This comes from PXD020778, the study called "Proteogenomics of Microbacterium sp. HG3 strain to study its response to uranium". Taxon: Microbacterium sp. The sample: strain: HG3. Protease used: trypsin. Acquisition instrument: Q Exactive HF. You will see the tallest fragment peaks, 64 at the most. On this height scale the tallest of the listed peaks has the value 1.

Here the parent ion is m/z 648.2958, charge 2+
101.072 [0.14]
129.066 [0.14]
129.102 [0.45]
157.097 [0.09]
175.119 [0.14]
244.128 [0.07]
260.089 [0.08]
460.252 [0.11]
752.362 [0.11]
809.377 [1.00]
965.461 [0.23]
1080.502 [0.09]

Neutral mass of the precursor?
A neutral mass of 1294.577 Da follows from (m/z − 1.00728) × 2.

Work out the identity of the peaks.
175.119 -> y1 +R, 460.252 -> y4 +DAV, 752.362 -> y6 +YE, 809.377 -> y7 +G, 965.461 -> y9 +GV, 1080.502 -> y10 +D, 129.066 -> b2 +GA, 101.072 -> a2, 129.102 -> int. GV-CO, 157.097 -> int. GV, 260.089 -> int. SDG

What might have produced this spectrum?
GASDGVGYEDAVR, 99%